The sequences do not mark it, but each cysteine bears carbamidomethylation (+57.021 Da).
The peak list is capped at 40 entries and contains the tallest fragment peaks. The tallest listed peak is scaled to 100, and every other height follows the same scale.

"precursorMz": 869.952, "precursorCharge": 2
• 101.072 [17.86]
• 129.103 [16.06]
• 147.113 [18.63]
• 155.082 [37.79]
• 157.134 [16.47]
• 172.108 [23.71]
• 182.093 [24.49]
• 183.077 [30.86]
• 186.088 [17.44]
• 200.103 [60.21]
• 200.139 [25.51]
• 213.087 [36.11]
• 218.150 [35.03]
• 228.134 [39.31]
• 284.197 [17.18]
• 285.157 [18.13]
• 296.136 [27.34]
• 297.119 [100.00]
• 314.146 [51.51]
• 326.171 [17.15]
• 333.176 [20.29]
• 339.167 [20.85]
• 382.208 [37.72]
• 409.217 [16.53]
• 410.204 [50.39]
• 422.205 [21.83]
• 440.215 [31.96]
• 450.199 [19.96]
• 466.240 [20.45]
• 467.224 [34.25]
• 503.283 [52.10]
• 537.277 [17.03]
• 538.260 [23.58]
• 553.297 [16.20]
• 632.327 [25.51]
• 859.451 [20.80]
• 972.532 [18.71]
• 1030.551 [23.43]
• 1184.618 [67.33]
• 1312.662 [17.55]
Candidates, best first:
* QANLGAPDINIEGLDAK [99%]
Mods: none | Elemental formula: C74H123N21O27 | Explained intensity: 84% | Neutral mass: 1737.889 Da | Order not shown by the fragments: Q1-A2, G5-A6, P7-D8, N10-I11, G13-L14
Identified fragments: 101.072 is a1, 129.103 is y1-H2O, 147.113 is y1, 172.108 is a2, 182.093 is b2-H2O, 183.077 is b2-NH3, 186.088 is int. AN, 200.103 is b2, 200.139 is y2-H2O, 213.087 is int. PD, 218.150 is y2, 228.134 is int. NL, 285.157 is int. NLG, 296.136 is b3-H2O, 297.119 is b3-NH3, 314.146 is b3, 326.171 is int. PDI, 333.176 is y3, 409.217 is b4-H2O, 410.204 is b4-NH3, 440.215 is int. PDIN, 466.240 is b5-H2O, 467.224 is b5-NH3, 503.283 is y5, 537.277 is b6-H2O, 538.260 is b6-NH3, 553.297 is int. PDINI, 632.327 is y6, 859.451 is y8, 972.532 is y9, 1184.618 is y11, 1312.662 is y13

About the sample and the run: Taxon: Homo sapiens. Experimental condition: material: primary macrophages; treatment: influenza A virus infection (H3N2 Udorn); time: 6 h; extract: phosphopeptide enrichment (iron affinity); method: Q Exactive positive DDA top10 HCD, 110 min gradient. Peptides were fragmented with HCD.